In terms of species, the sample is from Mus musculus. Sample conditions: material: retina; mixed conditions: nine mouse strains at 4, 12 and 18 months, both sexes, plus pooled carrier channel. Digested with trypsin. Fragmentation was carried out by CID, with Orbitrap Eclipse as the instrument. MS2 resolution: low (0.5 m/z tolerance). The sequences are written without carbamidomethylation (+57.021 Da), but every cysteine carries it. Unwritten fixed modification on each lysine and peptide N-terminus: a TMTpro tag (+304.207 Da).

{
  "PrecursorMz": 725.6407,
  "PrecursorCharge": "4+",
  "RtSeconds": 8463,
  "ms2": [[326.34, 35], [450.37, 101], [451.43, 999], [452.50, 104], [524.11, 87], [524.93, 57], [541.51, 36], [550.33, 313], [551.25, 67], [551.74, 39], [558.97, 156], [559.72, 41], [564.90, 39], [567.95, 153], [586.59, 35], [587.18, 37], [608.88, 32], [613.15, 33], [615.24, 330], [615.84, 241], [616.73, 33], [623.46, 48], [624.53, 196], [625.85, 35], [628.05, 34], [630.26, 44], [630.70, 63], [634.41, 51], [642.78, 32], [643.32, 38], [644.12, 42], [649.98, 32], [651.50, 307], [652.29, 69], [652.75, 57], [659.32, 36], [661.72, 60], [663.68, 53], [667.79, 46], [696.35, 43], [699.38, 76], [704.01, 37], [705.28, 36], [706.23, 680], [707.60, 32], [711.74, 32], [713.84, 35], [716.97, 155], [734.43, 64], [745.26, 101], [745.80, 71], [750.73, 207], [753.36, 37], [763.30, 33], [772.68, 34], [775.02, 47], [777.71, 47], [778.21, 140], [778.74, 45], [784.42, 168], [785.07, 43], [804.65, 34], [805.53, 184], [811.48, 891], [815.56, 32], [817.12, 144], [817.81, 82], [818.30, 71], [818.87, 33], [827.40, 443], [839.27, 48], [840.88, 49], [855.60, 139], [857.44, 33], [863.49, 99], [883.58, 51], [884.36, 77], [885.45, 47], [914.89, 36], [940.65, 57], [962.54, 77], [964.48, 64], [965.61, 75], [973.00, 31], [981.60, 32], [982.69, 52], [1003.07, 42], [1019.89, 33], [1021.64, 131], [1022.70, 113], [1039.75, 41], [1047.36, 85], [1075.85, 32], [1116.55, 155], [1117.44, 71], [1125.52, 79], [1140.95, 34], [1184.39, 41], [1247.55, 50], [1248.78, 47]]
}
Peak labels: y1 (451.43); b9²⁺ (706.23); y13²⁺ (827.40); y2 (550.33); y3 (651.50); y4 (750.73); b8²⁺ (624.53); y11²⁺ (716.97); b7²⁺ (567.95); b13²⁺ (855.60); y5 (863.49); b6 (1047.36); y2 iso1 (551.25); b8 (1247.55); b4 (753.36)
Sequences that fit:
1. FADDMYSLYGGNAVVELVTVK, confident
Modifications: only the fixed ones
Monoisotopic mass: 2898.5334 Da
Error: +0.1 ppm
Matched intensity: 38%
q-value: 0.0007
Source protein: Renin receptor (Atp6ap2, Q9CYN9)
Residues: 248-268
Organism: Mus musculus
Stretches of unproven order: F1-D4, M5-Y6, G11-A13, V14-E16